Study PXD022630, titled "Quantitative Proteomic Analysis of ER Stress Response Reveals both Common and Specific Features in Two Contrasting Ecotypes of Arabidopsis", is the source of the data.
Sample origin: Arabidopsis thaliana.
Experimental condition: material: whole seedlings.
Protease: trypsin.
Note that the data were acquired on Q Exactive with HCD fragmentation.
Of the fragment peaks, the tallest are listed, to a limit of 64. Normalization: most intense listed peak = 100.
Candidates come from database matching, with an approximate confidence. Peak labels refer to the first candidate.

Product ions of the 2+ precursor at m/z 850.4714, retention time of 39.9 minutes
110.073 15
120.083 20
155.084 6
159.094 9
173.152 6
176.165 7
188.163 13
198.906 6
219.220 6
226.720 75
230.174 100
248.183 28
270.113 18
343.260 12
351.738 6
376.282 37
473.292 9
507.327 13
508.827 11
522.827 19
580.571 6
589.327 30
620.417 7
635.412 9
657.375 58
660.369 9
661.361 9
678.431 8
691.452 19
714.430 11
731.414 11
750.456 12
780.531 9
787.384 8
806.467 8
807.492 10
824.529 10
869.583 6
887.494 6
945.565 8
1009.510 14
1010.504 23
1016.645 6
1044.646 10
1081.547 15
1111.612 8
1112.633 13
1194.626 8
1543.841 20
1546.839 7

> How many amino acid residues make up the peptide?
Number of residues: 11.

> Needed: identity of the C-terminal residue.
K (lysine).

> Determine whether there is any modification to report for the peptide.
Yes. To report: a TMT 6/10/11-plex tag on the N-terminus and a TMT 6/10/11-plex tag on K11.

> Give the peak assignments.
y(1) 376.282 | y(2) 507.327 | y(3) 620.417 | y(4) 691.452 | y(5) 806.467 | y(8) 1111.612 | b(3) 589.327 | b(4) 660.369 | b(5) 731.414 | b(7) 1009.510 | imm(F) 120.083 | whole tag 230.174

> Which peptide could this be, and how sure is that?
(+229.16)-PFDAAYDALMK(+229.16) (0.99)

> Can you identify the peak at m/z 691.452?
The m/z 691.452 peak is y(4), meaning the last 4 residues (ALMK), charge 1+.

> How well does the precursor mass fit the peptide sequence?
Error +13.3 ppm vs. calculated m/z 850.4601.

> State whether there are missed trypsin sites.
The peptide contains none.

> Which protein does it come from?
Protein REDUCED CHLOROPLAST COVERAGE 2 (REC2, F4JKH6), residues 280 to 290 (not unique: other genes encoding it, 4).